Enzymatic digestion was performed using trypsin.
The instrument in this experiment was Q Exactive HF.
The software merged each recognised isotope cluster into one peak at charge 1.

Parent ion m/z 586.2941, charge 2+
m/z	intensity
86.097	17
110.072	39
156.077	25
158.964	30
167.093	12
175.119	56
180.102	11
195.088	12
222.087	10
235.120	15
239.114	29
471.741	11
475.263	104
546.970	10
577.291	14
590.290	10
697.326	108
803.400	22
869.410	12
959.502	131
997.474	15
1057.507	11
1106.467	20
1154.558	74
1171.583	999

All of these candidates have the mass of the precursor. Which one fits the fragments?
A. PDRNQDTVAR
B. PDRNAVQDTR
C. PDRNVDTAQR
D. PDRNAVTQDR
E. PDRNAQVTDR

The answer is PDRNVDTAQR, option C.

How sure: very high
Peaks accounted for:
p: 1171.583
y8: 959.502
b6: 697.326
y4: 475.263
y1: 175.119
y7: 803.400
b9: 997.474
p-H2O++: 577.291
b8: 869.410
y8-NH3++: 471.741
y9-NH3: 1057.507
y5: 590.290